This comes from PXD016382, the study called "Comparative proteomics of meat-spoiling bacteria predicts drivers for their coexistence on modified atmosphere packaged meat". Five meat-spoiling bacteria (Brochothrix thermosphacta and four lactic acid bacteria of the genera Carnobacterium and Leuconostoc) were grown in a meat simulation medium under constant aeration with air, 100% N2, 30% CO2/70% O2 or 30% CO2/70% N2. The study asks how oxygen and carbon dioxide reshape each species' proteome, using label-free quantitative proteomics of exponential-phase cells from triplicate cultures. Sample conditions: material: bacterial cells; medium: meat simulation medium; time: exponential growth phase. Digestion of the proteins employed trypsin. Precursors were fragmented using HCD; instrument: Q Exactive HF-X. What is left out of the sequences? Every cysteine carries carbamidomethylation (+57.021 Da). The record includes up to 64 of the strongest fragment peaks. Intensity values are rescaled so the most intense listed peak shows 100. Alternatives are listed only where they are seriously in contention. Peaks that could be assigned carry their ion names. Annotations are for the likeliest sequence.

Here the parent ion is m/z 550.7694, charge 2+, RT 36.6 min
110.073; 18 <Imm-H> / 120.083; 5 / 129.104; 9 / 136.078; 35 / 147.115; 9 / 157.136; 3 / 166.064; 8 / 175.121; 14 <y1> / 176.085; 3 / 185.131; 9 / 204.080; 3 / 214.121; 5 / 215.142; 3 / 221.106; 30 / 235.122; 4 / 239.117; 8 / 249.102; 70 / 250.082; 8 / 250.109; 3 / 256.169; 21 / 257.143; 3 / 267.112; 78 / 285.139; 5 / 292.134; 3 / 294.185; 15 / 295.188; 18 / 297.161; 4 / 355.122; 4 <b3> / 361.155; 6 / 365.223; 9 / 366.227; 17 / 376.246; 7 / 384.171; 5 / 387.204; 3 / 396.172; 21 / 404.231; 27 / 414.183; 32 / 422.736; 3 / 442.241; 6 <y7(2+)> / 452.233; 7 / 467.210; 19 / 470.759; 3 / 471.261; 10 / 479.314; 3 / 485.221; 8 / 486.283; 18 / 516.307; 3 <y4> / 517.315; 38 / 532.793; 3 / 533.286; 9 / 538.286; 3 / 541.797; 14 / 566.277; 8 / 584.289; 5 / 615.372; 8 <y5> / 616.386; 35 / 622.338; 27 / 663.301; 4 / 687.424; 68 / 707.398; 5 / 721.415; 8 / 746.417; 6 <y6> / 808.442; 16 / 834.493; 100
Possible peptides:
1) CGHMVLMPR - highly likely
Chemical formula: C45H77N15O11S3 | Precursor mass error: +13.9 ppm | Backbone bonds with an ion: 5 of 8 | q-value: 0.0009 | Stretches of unproven order: C1-G2, L6-P8
Likely co-fragmented peptide: AGYSVAVYNR, 2+, precursor 550.29. Ions: b3 292.134, y3 452.233, y5 622.338, y7 808.442